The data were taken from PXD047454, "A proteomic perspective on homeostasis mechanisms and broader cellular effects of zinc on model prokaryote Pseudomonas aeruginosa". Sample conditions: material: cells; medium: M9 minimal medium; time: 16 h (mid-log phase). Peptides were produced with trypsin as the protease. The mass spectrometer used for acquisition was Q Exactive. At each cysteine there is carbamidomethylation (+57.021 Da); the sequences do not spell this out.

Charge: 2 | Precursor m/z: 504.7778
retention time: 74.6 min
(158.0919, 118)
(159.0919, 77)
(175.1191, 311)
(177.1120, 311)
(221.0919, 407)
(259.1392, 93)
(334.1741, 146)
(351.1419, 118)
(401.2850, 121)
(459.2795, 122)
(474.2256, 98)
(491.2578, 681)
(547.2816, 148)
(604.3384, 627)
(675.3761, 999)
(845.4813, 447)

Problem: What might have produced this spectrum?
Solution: YGLAISQTR, probability 0.99

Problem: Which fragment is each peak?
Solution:
y1	175.1191
y4	491.2578
y5	604.3384
y6	675.3761
y8	845.4813
b2	221.0919
b3	334.1741
y1-NH3	158.0919
y2-NH3	259.1392
y4-NH3	474.2256

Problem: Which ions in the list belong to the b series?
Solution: b2 and b3.

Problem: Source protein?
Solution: Putative beta-barrel assembly-enhancing protease (PA1005, Q9I4W8), residues 303 to 311.

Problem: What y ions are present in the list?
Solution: y1, y4, y5, y6 and y8.